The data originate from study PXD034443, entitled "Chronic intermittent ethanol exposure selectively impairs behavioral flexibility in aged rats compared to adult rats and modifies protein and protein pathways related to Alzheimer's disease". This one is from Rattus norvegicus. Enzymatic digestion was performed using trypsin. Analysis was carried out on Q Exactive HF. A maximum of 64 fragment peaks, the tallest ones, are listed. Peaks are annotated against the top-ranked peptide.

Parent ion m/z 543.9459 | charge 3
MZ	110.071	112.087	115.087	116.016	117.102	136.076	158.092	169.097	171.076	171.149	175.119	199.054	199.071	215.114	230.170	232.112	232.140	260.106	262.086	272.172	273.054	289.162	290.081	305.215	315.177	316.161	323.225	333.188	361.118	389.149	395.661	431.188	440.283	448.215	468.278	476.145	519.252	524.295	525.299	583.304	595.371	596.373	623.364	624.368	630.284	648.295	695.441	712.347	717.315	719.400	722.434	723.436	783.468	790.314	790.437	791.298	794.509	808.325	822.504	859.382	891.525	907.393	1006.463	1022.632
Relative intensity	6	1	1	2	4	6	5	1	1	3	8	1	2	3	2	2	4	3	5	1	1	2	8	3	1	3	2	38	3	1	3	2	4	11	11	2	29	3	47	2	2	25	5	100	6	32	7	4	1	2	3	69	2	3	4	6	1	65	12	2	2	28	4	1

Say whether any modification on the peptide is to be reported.
Yes, it is modified: a TMTpro tag on the N-terminus and carbamidomethylation on C6.

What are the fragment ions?
imm(R-NH3) = 112.087 | imm(Y) = 136.076 | y1-NH3 = 158.092 | y1 = 175.119 | y2-NH3 = 215.114 | int. VC[Carbamidomethyl]-CO = 232.112 | y2 = 232.140 | int. VC[Carbamidomethyl] = 260.106 | int. C[Carbamidomethyl]E-CO = 262.086 | int. C[Carbamidomethyl]E = 290.081 | intact tag = 305.215 | y3-H2O = 315.177 | y3-NH3 = 316.161 | y3 = 333.188 | int. C[Carbamidomethyl]EA = 361.118 | int. VC[Carbamidomethyl]E = 389.149 | y7-H2O²⁺ = 395.661 | y4-NH3 = 431.188 | a1 = 440.283 | y4 = 448.215 | b1 = 468.278 | int. C[Carbamidomethyl]EAD = 476.145 | y5 = 519.252 | b2 = 525.299 | a3 = 596.373 | b3 = 624.368 | y6-H2O = 630.284 | y6 = 648.295 | a4 = 695.441 | b4 = 723.436 | y7-H2O = 790.314 | y7-NH3 = 791.298 | a5 = 794.509 | y7 = 808.325 | b5 = 822.504 | y8 = 907.393 | y9 = 1006.463

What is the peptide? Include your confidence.
[TMTpro]-YGVVVC[Carbamidomethyl]EADTGR [near certain]

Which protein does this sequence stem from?
Mannose-1-phosphate guanylyltransferase catalytic subunit beta (Gmppb, A6I329), residues 144 to 155.